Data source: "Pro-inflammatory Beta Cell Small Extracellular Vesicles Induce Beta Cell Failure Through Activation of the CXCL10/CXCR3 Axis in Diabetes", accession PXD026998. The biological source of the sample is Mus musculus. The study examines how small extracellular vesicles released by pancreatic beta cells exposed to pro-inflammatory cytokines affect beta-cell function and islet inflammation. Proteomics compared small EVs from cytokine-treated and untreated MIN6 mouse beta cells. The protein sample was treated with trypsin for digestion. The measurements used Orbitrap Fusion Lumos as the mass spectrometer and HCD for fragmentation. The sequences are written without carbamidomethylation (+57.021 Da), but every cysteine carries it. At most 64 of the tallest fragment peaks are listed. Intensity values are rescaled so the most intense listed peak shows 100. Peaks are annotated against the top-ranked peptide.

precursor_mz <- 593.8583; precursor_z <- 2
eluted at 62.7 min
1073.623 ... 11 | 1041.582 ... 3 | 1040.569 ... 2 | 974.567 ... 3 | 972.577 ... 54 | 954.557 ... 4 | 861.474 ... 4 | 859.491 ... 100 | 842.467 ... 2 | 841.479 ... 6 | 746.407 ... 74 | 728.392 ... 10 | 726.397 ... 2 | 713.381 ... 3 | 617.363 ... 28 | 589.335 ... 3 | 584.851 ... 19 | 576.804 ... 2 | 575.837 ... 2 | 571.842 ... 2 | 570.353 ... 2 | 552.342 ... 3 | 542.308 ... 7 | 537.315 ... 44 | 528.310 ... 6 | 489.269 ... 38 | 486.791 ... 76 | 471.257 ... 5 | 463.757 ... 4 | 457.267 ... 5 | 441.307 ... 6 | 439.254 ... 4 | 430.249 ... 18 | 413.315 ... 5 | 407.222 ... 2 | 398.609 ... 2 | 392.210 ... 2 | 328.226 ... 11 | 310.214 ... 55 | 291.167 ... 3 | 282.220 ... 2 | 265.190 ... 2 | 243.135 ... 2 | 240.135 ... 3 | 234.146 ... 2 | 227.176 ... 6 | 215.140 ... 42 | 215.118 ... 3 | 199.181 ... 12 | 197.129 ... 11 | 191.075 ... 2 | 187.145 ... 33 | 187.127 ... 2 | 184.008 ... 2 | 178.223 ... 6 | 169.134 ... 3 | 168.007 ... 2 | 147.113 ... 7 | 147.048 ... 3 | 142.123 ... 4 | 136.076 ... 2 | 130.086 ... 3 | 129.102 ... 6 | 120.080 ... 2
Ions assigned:
147.113  y1 +K
617.363  y5
746.407  y6 +E
859.491  y7 +I
430.249  y7^2+
972.577  y8 +L
486.791  y8^2+
1073.623  y9 +T
537.315  y9^2+
215.140  b2 +IT
328.226  b3 +L
441.307  b4 +I
570.353  b5 +E
129.102  y1-H2O
130.086  y1-NH3
728.392  y6-H2O
841.479  y7-H2O
842.467  y7-NH3
954.557  y8-H2O
528.310  y9-H2O^2+
197.129  b2-H2O
310.214  b3-H2O
552.342  b5-H2O
187.145  a2
413.315  a4
584.851  precursor-H2O^2+
199.181  LI-CO internal
227.176  LI internal
243.135  IE internal
457.267  TLIE internal
471.257  TQLQ internal
Top candidate: ITLIETQLQK (confidence 0.55); else ITLITEQLQK (confidence 0.20)
Neutral mass: 1185.702 Da